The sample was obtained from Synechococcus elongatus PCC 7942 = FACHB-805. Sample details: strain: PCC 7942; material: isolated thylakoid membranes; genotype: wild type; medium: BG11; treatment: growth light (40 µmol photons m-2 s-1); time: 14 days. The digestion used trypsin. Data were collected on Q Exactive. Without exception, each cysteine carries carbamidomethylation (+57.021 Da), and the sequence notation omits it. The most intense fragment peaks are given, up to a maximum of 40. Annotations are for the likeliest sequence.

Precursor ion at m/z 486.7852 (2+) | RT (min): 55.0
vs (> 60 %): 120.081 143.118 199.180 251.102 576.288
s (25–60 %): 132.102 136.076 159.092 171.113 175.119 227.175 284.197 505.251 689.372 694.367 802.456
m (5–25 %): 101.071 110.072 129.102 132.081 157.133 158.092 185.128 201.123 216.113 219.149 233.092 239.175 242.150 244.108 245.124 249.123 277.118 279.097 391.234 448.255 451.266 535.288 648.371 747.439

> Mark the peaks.
143.118 [a(2)] | 157.133 [internal LA-CO] | 158.092 [y(1)-NH3] | 159.092 [W immonium] | 171.113 [b(2)] | 175.119 [y(1)] | 185.128 [internal LA] | 199.180 [internal IL-CO] | 216.113 [internal GW-CO] | 227.175 [internal IL] | 242.150 [internal LAG] | 244.108 [internal GW] | 245.124 [y(2)-NH3] | 284.197 [b(3)] | 505.251 [y(4)] | 576.288 [y(5)] | 689.372 [y(6)] | 802.456 [y(7)]

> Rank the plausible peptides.
GILLAGWSR - 0.99

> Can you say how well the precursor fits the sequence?
The calculated m/z equals 486.7849; accordingly, the error equals +0.6 ppm.

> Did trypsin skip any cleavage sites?
The peptide contains none.

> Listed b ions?
b2 and b3.

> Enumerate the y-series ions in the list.
y1, y4, y5, y6 and y7.